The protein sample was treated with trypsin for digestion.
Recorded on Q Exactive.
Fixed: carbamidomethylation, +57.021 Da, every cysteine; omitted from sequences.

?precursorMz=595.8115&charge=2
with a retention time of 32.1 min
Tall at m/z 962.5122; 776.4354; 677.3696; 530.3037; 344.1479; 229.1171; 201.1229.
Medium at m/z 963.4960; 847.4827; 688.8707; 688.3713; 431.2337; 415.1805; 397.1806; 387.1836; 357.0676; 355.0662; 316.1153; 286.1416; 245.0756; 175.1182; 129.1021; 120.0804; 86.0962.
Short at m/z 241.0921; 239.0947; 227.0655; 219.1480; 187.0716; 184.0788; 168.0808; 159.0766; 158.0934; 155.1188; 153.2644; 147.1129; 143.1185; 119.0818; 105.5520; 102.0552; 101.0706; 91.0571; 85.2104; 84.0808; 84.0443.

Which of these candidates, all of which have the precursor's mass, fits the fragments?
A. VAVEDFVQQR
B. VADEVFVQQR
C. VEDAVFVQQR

It's C: VEDAVFVQQR.

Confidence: 0.99
Ion assignments:
immonium E-18	84.04
immonium Q	101.07
immonium E	102.06
immonium F	120.08
y1-17	158.09
int(DA-28)	159.08
y1	175.12
int(DA)	187.07
a2	201.12
int(ED-18)	227.07
b2	229.12
int(ED)	245.08
int(EDA)	316.12
b3	344.15
a4	387.18
b4	415.18
y3	431.23
y4	530.30
y5	677.37
y6	776.44
y7	847.48
y8	962.51